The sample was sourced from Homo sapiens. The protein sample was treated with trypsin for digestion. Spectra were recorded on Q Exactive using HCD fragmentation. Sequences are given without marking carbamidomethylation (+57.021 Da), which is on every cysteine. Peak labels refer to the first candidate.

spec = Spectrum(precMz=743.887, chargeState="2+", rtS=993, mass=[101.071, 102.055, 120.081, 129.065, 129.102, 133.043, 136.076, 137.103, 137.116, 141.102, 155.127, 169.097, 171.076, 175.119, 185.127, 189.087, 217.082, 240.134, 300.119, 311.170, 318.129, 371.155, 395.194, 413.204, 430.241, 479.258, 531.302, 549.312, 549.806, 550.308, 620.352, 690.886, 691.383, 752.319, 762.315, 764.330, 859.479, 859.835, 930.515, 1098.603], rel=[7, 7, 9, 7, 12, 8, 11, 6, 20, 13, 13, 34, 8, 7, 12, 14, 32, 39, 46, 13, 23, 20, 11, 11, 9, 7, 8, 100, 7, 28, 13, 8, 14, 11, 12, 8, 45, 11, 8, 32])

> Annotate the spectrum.
155.127 = y_1 +K(+8), 549.312 = y_5, 620.352 = y_6 +A, 691.383 = y_7 +A, 859.479 = y_9 +PA, 430.241 = y_9^2+, 930.515 = y_10 +A, 1098.603 = y_12 +PA, 549.806 = y_12^2+, 217.082 = b_2 +SE, 318.129 = b_3 +T, 137.116 = y_1-18, 531.302 = y_5-18, 300.119 = b_3-18, 371.155 = b_4-18, 189.087 = a_2, 141.102 = int(AP-28), 169.097 = int(AP), 240.134 = int(APA), 311.170 = int(APAA), 395.194 = int(PPAE), 479.258 = int(PAAPAA), 102.055 = Imm-E

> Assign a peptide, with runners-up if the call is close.
SETAPAAPAAAPPAEK(+8)
Confidence: 0.99
Other possibilities: none in contention

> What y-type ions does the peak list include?
y1, y5, y6, y7, y9, y10 and y12.

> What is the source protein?
Histone H1.2 (H1-2, P16403), residues 2 to 17.